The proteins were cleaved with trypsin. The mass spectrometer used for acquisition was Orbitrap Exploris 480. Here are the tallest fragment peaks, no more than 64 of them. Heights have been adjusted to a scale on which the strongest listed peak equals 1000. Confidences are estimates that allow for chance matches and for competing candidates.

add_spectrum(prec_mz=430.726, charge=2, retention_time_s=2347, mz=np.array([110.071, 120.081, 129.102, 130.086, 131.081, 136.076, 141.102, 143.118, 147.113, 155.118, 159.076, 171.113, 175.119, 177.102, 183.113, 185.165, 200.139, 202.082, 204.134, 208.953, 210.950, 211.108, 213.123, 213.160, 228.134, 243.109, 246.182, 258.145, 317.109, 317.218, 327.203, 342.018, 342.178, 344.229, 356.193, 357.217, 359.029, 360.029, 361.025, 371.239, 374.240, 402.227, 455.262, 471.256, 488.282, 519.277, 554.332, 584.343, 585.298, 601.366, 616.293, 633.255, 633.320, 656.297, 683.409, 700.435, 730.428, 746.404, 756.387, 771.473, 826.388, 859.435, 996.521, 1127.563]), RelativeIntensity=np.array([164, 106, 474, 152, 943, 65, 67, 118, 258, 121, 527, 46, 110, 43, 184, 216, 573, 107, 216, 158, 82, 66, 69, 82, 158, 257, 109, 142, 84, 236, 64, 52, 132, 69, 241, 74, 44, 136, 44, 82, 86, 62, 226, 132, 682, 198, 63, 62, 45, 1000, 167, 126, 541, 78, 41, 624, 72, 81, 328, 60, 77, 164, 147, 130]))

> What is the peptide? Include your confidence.
NLNSDLGK 0.99

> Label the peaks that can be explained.
y1+ (147.11), y2+ (204.13), y3+ (317.22), y5+ (519.28), y6+ (633.32), y7+ (746.40), b2+ (228.13), b3+ (342.18), y1-H2O+ (129.10), y1-NH3+ (130.09), y6-NH3+ (616.29), b2-NH3+ (211.11), a2+ (200.14), internal NSD (317.11)
Probable co-eluting peptide: SAVINQVK, 2+, precursor 429.76. Ions: b2+ (159.08), y2+ (246.18), b3+ (258.15), y3+ (374.24), y4+ (488.28), y5+ (601.37), y6+ (700.44), y7+ (771.47)